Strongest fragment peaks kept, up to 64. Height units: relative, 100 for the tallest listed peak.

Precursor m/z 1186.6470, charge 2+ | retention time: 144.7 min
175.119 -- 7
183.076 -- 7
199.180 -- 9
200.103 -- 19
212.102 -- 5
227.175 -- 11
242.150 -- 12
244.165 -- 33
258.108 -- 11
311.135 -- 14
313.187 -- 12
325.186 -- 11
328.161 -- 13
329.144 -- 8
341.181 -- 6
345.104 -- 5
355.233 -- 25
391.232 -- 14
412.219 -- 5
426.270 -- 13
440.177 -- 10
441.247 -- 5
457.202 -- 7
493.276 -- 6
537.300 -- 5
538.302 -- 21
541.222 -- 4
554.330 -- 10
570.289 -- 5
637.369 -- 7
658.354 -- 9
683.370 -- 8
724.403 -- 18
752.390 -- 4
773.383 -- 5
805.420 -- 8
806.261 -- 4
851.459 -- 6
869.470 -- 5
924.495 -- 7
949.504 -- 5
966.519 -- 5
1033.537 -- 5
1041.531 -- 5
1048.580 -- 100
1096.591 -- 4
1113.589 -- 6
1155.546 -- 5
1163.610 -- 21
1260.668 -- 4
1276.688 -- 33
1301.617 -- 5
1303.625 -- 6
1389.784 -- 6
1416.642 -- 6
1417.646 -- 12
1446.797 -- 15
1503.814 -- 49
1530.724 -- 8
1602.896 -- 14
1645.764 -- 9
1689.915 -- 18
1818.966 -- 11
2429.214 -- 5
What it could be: {"LLQAQESVGGILDPNLSVFFPK": "99%"}
Mods: none
Chemical formula: C110H174N26O32
Theoretical neutral mass: 2371.2787 Da
Error: +0.3 ppm
Matched intensity: 79%
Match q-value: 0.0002
Protein match: Desmoplakin b (LOC115591463, A0A671W225)
Observed mass: 2371.279 Da
Annotation: 199.180 -> a2, 200.103 -> internal QA, 212.102 -> internal PN, 227.175 -> b2, 242.150 -> internal LQ, 244.165 -> y2, 258.108 -> internal QE, 311.135 -> internal AQE-H2O, 313.187 -> internal LQA, 325.186 -> internal PNL, 328.161 -> internal QAQ, 329.144 -> internal AQE, 355.233 -> b3, 391.232 -> y3, 412.219 -> internal PNLS, 426.270 -> b4, 441.247 -> internal LQAQ, 457.202 -> internal QAQE, 537.300 -> b5-NH3, 538.302 -> y4, 554.330 -> b5, 637.369 -> y5, 658.354 -> internal PNLSVF, 683.370 -> b6, 724.403 -> y6, 752.390 -> b7-H2O, 851.459 -> b8-H2O, 869.470 -> b8, 1048.580 -> y9, 1096.591 -> b11, 1163.610 -> y10, 1276.688 -> y11, 1389.784 -> y12, 1446.797 -> y13, 1503.814 -> y14, 1602.896 -> y15, 1689.915 -> y16, 1818.966 -> y17

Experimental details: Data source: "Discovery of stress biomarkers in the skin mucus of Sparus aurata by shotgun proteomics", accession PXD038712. Source species: Sparus aurata. Sample details: material: skin mucus; treatment: hypoxia. The protease here was trypsin. Instrument | Q Exactive.